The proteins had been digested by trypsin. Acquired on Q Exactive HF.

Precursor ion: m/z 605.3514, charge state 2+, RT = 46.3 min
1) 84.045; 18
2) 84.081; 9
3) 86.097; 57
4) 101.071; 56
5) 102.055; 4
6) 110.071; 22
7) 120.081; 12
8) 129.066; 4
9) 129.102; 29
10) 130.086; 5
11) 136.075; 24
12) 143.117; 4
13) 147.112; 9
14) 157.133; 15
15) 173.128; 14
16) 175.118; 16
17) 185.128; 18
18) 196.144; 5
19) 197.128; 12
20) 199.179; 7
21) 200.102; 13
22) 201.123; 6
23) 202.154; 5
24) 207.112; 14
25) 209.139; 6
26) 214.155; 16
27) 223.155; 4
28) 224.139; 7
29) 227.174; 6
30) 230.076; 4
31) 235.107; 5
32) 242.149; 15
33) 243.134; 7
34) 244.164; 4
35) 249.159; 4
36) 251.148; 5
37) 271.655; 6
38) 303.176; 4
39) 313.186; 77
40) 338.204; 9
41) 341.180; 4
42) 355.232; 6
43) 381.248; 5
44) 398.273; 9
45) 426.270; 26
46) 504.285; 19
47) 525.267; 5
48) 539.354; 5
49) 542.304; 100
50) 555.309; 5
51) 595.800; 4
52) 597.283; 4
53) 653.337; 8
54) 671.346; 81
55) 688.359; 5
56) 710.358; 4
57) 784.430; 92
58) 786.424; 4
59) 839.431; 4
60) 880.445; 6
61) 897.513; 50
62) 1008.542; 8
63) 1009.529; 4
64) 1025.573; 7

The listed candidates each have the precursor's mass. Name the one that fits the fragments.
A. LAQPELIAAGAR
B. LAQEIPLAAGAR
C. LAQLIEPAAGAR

C, LAQLIEPAAGAR. Matching b and y ions: 6 for A, 7 for B and 12 for C.

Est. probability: 99%
Fragment assignments:
175.118,y1 +R
303.176,y3 +GA
542.304,y6 +PAA
271.655,y6++
671.346,y7 +E
784.430,y8 +I
897.513,y9 +L
1025.573,y10 +Q
185.128,b2 +LA
313.186,b3 +Q
426.270,b4 +L
539.354,b5 +I
653.337,y7-H2O
1008.542,y10-NH3
504.285,y10-H2O++
157.133,a2
398.273,a4
129.066,int. AG
199.179,int. LI-CO
200.102,int. AQ
214.155,int. QL-CO
227.174,int. LI
242.149,int. QL
243.134,int. IE
355.232,int. QLI
84.045,imm. E-H2O
86.097,imm. L/I
101.071,imm. Q
102.055,imm. E